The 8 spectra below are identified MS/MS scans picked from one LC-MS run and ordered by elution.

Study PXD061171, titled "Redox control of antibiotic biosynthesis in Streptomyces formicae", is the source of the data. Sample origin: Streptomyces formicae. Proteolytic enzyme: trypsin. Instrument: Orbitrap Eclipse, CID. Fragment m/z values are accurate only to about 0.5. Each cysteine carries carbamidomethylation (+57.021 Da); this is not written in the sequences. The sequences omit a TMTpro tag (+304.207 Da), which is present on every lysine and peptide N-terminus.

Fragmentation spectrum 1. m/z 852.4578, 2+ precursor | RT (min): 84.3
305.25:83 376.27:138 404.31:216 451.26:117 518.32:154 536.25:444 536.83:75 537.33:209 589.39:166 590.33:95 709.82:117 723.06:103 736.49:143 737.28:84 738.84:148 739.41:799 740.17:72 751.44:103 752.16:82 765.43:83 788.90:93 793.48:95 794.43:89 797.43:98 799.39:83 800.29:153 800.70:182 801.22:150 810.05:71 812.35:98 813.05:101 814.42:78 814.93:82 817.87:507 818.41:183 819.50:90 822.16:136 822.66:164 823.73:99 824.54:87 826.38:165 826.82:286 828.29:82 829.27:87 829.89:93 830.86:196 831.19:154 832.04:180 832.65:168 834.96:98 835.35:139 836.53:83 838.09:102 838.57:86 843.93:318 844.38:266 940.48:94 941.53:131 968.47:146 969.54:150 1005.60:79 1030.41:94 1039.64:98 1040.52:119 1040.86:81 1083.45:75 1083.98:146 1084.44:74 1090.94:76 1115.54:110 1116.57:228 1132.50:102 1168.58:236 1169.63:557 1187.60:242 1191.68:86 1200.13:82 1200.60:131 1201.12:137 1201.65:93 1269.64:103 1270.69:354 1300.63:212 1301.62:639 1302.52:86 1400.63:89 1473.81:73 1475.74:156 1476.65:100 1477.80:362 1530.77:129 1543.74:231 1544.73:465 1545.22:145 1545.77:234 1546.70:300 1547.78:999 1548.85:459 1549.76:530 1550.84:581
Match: VNAFGFVETPYR [90%]
Mass error: +0.4 ppm; Protein: DNA-directed RNA polymerase subunit beta (rpoB, A0A291QE99)
Peak annotations: {"y4": 536.25, "b8": 1168.58, "b1": 404.31, "y11": 1300.63, "b3": 589.39, "b2": 518.32, "y8": 968.47, "b4": 736.49, "a1": 376.27, "y9": 1115.54, "b9": 1269.64, "b7": 1039.64, "b5": 793.48, "b6": 940.48, "a5": 765.43}

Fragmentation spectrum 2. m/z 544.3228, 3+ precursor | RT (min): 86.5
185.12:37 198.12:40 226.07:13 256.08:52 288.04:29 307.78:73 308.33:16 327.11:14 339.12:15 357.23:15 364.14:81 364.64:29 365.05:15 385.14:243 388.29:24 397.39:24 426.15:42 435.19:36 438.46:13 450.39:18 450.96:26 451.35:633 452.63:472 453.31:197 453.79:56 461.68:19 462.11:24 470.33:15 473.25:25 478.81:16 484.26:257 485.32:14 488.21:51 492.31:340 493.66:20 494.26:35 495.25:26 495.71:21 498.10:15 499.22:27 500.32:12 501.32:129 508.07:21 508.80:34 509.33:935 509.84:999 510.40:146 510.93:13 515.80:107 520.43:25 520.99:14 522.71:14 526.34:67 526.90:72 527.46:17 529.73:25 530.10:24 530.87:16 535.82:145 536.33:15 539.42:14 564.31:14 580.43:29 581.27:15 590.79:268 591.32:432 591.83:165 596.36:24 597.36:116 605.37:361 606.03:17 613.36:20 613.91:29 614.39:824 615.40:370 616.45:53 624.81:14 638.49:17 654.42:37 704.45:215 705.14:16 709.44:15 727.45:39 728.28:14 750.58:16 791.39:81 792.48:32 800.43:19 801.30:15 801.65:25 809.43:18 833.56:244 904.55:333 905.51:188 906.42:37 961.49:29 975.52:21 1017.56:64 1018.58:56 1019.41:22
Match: ELDELLYK [95%]
Mass error: -0.6 ppm; Protein: DUF3367 domain-containing protein (KY5_2492, A0A291Q6U7)
Peak annotations: {"b6^2+": 509.33, "y2": 614.39, "y1": 451.35, "b5^2+": 452.63, "b7^2+": 591.32, "y2 isotope": 615.40, "b5": 904.55, "b5 isotope": 905.51, "y2-17": 597.36, "b4": 791.39, "y3^2+": 364.14, "b6": 1017.56, "y3": 727.45, "b4 isotope": 792.48, "y2-18": 596.36, "y3 isotope": 728.28}

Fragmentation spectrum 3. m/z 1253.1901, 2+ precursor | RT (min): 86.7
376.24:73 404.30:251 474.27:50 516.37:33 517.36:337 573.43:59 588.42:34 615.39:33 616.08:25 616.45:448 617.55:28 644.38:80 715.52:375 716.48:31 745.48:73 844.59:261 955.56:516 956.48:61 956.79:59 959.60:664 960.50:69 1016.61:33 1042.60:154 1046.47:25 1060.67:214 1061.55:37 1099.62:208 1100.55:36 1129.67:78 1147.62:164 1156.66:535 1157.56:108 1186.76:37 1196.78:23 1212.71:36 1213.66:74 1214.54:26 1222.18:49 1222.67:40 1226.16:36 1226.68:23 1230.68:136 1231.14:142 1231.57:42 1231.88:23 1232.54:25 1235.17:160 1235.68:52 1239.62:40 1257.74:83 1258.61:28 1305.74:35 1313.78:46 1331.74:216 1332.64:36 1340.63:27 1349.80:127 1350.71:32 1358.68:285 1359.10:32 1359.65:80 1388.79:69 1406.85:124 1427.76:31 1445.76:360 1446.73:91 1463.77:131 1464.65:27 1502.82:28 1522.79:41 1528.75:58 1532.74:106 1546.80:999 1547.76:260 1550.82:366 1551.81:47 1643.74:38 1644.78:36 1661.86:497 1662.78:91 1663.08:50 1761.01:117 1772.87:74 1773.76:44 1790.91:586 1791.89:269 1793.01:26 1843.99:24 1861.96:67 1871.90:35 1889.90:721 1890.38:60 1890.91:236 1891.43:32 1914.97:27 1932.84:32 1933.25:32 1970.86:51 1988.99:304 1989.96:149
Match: VLVVEDTSTTGGSPLTAVEAVR [99%]
Mass error: -0.1 ppm; Protein: Orotate phosphoribosyltransferase (pyrE, A0A291QC38)
Peak annotations: {"y16": 1546.80, "y19": 1889.90, "b6": 959.60, "y18": 1790.91, "y12": 1156.66, "y9": 955.56, "y17": 1661.86, "b3": 616.45, "b4": 715.52, "b13": 1550.82, "y15": 1445.76, "b2": 517.36, "y20": 1988.99, "y14": 1358.68, "y18 isotope": 1791.89, "b5": 844.59, "y16 isotope": 1547.76, "b1": 404.30, "b10-18": 1331.74, "b7": 1060.67, "y11": 1099.62, "b8": 1147.62, "y10 or b7-18": 1042.60, "y20 isotope": 1989.96, "b9-18": 1230.68, "b12": 1463.77, "b10": 1349.80, "b11": 1406.85, "b15": 1761.01, "y12 isotope": 1157.56, "b13-18": 1532.74, "y17 isotope": 1662.78, "y15 isotope": 1446.73, "y13": 1257.74, "y6": 644.38, "b8-18": 1129.67, "y18-18": 1772.87, "a1": 376.24, "y7": 745.48, "b11-18": 1388.79, "b6 isotope": 960.50, "b16": 1861.96, "y9 isotope": 956.48, "y5": 573.43, "y16-18": 1528.75, "y4": 474.27, "b13 isotope": 1551.81, "y18-18 isotope": 1773.76, "y13-18": 1239.62, "b7 isotope": 1061.55, "b10-18 isotope": 1332.64, "y11 isotope": 1100.55, "y19-18": 1871.90, "a3": 588.42, "b10 isotope": 1350.71, "b4 isotope": 716.48, "y15-18": 1427.76, "b3 isotope": 617.55, "y13 isotope": 1258.61, "b12 isotope": 1464.65, "b17-18": 1914.97, "b16-18": 1843.99}

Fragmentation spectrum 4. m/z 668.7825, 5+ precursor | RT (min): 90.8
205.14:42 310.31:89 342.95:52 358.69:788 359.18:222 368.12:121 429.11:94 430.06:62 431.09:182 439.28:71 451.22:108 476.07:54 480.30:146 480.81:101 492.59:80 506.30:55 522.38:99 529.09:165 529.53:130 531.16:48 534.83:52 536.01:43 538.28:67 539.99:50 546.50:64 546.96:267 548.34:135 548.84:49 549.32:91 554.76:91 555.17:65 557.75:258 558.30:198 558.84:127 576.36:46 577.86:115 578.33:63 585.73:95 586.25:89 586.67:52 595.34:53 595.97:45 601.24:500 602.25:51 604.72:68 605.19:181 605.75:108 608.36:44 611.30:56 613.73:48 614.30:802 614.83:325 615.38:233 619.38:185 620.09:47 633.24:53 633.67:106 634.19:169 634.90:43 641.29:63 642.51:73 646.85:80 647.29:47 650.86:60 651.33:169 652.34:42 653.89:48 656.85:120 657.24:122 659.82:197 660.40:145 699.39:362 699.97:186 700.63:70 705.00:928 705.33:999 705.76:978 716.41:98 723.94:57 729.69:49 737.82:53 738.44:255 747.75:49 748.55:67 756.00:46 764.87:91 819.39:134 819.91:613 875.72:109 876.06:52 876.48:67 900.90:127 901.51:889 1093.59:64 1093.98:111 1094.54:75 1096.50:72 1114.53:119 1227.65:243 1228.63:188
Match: VDYDGPYLPGFGPAKPIVEPPAK [99%]
Mass error: +0.7 ppm; Protein: 4-hydroxyphenylpyruvate dioxygenase (KY5_3070c, A0A291Q949)
Peak annotations: {"y15^3+": 705.33, "b8^2+": 614.30, "y4^2+": 358.69, "y3-18": 601.24, "y4-17 or y15-18^3+": 699.39, "b8": 1227.65, "b8 isotope": 1228.63, "y3": 619.38, "y7^2+": 529.53, "b7": 1114.53, "y8^2+": 577.86, "b15^2+": 1093.98, "y1": 451.22, "y2": 522.38, "y4": 716.41, "b11^2+": 764.87, "y3^2+": 310.31, "b7-18": 1096.50, "y3-18 isotope": 602.25}

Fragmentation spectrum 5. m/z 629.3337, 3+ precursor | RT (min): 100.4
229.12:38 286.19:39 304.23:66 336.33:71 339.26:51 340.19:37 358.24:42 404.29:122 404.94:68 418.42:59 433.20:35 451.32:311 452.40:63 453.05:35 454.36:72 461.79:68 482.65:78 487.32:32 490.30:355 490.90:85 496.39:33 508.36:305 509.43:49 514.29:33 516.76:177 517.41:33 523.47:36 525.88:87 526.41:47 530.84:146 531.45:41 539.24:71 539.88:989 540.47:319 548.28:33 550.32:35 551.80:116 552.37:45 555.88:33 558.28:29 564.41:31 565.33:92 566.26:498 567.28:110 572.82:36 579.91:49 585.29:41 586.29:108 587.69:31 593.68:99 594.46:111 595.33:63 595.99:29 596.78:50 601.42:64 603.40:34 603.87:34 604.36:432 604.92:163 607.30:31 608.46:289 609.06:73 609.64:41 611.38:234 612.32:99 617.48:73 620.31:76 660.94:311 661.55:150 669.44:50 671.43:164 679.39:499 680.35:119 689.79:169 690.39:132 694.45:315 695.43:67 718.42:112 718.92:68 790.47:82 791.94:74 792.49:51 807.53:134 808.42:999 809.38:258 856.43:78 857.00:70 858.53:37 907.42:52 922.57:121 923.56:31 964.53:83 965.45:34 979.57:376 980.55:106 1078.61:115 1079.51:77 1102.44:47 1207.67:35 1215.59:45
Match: LFELDGVELDFER [99%]
Mass error: -0.1 ppm; Protein: ATP-dependent Clp protease ATP-binding subunit ClpX (clpX, A0A291Q880)
Peak annotations: {"y6": 808.42, "b7^2+": 539.88, "y5": 679.39, "y4": 566.26, "b8^2+": 604.36, "b6": 979.57, "b6^2+": 490.30, "y9^2+": 540.47, "b3": 694.45, "y3": 451.32, "b9^2+": 660.94, "y6 isotope": 809.38, "y11^2+": 661.55, "b7-18^2+": 530.84, "b4": 807.53, "b5": 922.57, "y5 isotope": 680.35, "b7": 1078.61, "b10^2+": 718.42, "y4 isotope": 567.28, "b6 isotope": 980.55, "b2": 565.33, "y8": 964.53, "b4-17 or y6-18": 790.47, "b12^2+": 856.43, "b11^2+": 791.94, "y7^2+": 454.36, "b3 isotope": 695.43, "y2": 304.23, "y3 isotope": 452.40, "b1": 418.42, "y7": 907.42, "y10^2+": 596.78, "y2-18": 286.19, "b8": 1207.67, "y8 isotope": 965.45, "y4-18": 548.28, "b5 isotope": 923.56}

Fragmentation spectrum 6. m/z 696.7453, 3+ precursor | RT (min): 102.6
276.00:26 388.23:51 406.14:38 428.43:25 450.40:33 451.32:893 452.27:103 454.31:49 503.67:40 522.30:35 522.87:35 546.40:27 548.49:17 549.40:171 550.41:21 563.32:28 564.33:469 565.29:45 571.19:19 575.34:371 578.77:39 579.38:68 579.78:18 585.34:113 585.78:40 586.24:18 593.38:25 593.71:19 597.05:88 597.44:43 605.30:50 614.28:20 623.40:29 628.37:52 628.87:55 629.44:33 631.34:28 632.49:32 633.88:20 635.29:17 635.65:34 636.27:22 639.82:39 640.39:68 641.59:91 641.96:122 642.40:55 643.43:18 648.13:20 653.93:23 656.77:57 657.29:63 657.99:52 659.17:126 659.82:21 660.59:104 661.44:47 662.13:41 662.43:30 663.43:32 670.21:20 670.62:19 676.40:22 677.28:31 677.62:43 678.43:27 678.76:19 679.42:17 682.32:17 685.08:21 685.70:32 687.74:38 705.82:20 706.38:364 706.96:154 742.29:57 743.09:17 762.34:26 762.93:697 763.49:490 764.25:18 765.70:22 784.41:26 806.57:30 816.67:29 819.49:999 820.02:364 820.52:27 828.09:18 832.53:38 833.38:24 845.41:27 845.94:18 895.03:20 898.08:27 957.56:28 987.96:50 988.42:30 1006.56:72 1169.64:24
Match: TEFPQVYLELLK [99%]
Mass error: -1.1 ppm; Protein: Galactose-1-phosphate uridylyltransferase (KY5_3341c, A0A291Q9I6)
Peak annotations: {"b11^2+": 819.49, "y1": 451.32, "b10^2+": 762.93, "y2": 564.33, "b9^2+": 706.38, "b8^2+": 641.96, "b7^2+": 585.34, "y3-17": 660.59, "y1 isotope": 452.27, "b6": 1006.56, "y3-17 isotope": 661.44, "y2 isotope": 565.29, "y3": 677.62, "b1": 406.14, "y4": 806.57, "b7": 1169.64}

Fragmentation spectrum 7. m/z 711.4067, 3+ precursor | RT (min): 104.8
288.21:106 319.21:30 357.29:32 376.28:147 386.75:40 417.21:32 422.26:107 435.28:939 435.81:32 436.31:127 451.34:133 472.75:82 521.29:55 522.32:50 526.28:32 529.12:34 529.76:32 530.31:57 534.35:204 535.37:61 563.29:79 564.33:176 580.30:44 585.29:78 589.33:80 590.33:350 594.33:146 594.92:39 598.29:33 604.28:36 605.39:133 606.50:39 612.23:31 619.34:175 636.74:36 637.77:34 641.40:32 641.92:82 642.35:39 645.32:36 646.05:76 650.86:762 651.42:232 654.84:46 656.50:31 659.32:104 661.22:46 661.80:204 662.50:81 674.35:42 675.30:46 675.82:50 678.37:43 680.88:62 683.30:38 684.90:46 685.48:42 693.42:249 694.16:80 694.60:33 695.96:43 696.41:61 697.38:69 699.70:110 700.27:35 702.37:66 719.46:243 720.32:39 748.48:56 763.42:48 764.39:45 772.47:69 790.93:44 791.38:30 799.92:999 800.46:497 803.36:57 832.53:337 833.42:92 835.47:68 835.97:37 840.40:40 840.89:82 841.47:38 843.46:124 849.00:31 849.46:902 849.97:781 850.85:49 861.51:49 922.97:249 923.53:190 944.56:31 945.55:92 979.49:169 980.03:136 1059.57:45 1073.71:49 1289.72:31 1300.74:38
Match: APGELATDQLLNAVFLR [99%]
Mass error: +1.0 ppm; Protein: MoxR-like ATPase (KY5_6770c, A0A291QJP4)
Peak annotations: {"b13^2+": 799.92, "y3": 435.28, "b14^2+": 849.46, "b10^2+": 650.86, "y7": 832.53, "b15^2+": 922.97, "y6": 719.46, "y4": 534.35, "b16^2+": 979.49, "b1": 376.28, "b9^2+": 594.33, "y5": 605.39, "b6": 843.46, "b6^2+": 422.26, "y2": 288.21, "b4": 659.32, "y7 isotope": 833.42, "y8": 945.55, "b10-18^2+": 641.92, "b5": 772.47, "y6-17": 702.37, "y12^2+": 680.88, "y4 isotope": 535.37, "y9": 1073.71, "b8": 1059.57, "y6 isotope": 720.32, "y5 isotope": 606.50, "b10": 1300.74, "b4-18": 641.40, "y11": 1289.72, "b7": 944.56}

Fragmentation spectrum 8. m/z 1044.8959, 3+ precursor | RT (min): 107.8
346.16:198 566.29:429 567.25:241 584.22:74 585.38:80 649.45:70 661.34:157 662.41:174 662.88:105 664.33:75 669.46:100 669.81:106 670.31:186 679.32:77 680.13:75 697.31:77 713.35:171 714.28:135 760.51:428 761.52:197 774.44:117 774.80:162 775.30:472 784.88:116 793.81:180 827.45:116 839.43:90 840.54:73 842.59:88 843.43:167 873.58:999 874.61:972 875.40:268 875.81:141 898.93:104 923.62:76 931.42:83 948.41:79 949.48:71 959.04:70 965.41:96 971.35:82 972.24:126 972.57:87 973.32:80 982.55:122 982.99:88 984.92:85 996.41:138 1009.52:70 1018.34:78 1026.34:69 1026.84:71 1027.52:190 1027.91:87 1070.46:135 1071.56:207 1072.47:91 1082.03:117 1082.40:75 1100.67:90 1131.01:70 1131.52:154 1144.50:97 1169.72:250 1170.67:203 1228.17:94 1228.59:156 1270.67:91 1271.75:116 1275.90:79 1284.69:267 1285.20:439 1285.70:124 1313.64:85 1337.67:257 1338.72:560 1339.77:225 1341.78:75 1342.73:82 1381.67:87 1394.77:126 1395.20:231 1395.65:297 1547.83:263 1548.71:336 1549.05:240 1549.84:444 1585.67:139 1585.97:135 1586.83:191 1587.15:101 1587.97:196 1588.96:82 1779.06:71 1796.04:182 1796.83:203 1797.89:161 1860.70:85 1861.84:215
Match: GWLVLPAGATADEPLPAVVEYIGYGGGR [98%]
Mass error: +1.4 ppm; Protein: Putative esterase (KY5_7363, A0A291QL08)
Peak annotations: {"b5": 873.58, "y6": 566.29, "b4": 760.51, "y15": 1547.83, "y13": 1337.67, "b9": 1169.72, "b9 isotope": 1170.67, "y4": 346.16, "b4 isotope": 761.52, "b15": 1796.04, "b3 or y7-18": 661.34, "y10": 1070.46, "b13": 1585.97, "y19^2+ or b17^2+": 982.55, "y15^2+": 774.44, "y13^2+": 669.46, "b10": 1270.67, "y16^2+": 839.43, "y9": 971.35, "y20^2+": 1018.34, "y7": 679.32, "y22^2+": 1082.40, "b11": 1341.78, "y23^2+": 1131.01}